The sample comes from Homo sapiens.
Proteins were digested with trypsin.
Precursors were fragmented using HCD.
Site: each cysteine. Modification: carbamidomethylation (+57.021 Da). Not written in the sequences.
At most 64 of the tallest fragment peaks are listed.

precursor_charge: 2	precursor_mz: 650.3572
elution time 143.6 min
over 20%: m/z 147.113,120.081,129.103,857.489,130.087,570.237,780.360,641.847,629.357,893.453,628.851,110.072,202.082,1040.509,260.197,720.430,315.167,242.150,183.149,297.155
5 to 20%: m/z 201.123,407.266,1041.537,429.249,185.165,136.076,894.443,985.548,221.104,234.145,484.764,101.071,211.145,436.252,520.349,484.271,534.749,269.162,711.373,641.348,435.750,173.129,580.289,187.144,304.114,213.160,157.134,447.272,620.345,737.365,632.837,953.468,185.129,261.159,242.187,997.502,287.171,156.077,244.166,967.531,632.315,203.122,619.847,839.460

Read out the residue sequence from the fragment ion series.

With m/z 650.3572 and charge 2+, the precursor has a neutral mass of 1298.700 Da.

Here is the y series, read from the C-terminus and starting from water plus a proton (19.018):
y1 147.113: +128.095 = K
y2 260.197: +113.084 = L/I
y3 407.266: +147.069 = F
y4 520.349: +113.083 = L/I
y6 720.430: +200.081 = a gap consistent with A + E
y7 857.489: +137.059 = H
y8 985.548: +128.059 = Q
Spacing between the final y ion and MH+: 314.16 = a gap consistent with K + W

Series: b; read from: N-terminus; start: a proton (1.007):
b2 202.082: +201.075 = a gap consistent with N + S
b3 315.167: +113.085 = L/I
b5 580.289: +265.122 = a gap consistent with H + Q
b7 780.360: +200.071 = a gap consistent with A + E
b8 893.453: +113.093 = L/I
b9 1040.509: +147.056 = F
From the end of the b ladder to the whole peptide (MH+, less water): 241.19 = a gap consistent with K + L/I

Result: [gap 201.075]LQH[gap 200.071]LFLK, incomplete where a mass is shown. Any L could be I.

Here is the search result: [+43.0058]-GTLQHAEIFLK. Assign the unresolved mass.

Gap 201.075 -> [+43.0058]-GT (201.075)
Gap 200.071 -> AE (200.080)
Whole peptide: calculated 1298.698 Da, measured 1298.700.

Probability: 99%
Interpreted peaks: 147.113 (y1 +K); 260.197 (y2 +L); 407.266 (y3 +F); 520.349 (y4 +I); 720.430 (y6 +AE); 857.489 (y7 +H); 429.249 (y7^2); 985.548 (y8 +Q); 202.082 (b2 +[+43.0058]-GT); 315.167 (b3 +L); 580.289 (b5 +QH); 780.360 (b7 +AE); 893.453 (b8 +I); 1040.509 (b9 +F); 129.103 (y1-H2O); 130.087 (y1-NH3); 242.187 (y2-H2O); 967.531 (y8-H2O); 484.271 (y8-H2O^2); 484.764 (y8-NH3^2); 297.155 (b3-H2O); 287.171 (a3); 641.348 (parent-H2O^2); 641.847 (parent-NH3^2); 242.150 (int(LQ)); 261.159 (int(IF)); 101.071 (imm(Q)); 110.072 (imm(H)); 120.081 (imm(F))